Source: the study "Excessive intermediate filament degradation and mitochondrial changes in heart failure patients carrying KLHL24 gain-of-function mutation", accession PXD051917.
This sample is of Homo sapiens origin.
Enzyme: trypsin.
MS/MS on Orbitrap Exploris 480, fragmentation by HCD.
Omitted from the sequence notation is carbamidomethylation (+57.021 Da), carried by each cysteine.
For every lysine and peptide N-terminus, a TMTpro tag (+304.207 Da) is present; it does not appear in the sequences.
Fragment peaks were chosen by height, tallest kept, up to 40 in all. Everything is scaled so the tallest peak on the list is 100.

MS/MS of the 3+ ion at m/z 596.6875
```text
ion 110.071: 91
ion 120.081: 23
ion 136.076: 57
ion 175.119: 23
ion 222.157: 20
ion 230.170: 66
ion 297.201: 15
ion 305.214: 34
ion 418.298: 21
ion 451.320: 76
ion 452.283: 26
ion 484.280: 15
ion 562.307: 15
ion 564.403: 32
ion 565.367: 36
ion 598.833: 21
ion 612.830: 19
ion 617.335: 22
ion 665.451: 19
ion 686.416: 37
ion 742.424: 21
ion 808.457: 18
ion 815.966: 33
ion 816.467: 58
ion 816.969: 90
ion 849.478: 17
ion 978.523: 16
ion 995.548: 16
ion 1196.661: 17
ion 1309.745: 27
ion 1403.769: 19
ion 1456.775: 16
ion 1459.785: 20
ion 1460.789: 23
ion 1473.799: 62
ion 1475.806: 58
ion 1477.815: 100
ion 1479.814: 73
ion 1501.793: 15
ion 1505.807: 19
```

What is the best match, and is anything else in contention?
- IREYEQTLK [high, 99%]

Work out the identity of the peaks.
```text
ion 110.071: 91 ?
ion 120.081: 23 ?
ion 136.076: 57 immonium Y
ion 175.119: 23 ?
ion 222.157: 20 ?
ion 230.170: 66 ?
ion 297.201: 15 ?
ion 305.214: 34 cleaved tag
ion 418.298: 21 b1
ion 451.320: 76 y1
ion 452.283: 26 ?
ion 484.280: 15 ?
ion 562.307: 15 b6^2
ion 564.403: 32 y2
ion 565.367: 36 ?
ion 598.833: 21 y7-18^2
ion 612.830: 19 b7^2
ion 617.335: 22 ?
ion 665.451: 19 y3
ion 686.416: 37 b3-17
ion 742.424: 21 ?
ion 808.457: 18 ?
ion 815.966: 33 ?
ion 816.467: 58 ?
ion 816.969: 90 ?
ion 849.478: 17 b4-17
ion 978.523: 16 b5-17
ion 995.548: 16 b5
ion 1196.661: 17 ?
ion 1309.745: 27 ?
ion 1403.769: 19 ?
ion 1456.775: 16 ?
ion 1459.785: 20 ?
ion 1460.789: 23 ?
ion 1473.799: 62 ?
ion 1475.806: 58 ?
ion 1477.815: 100 ?
ion 1479.814: 73 ?
ion 1501.793: 15 ?
ion 1505.807: 19 ?
```

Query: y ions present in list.
y1, y2 and y3.

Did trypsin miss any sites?
Missed cleavages: 1; C-terminal to R2.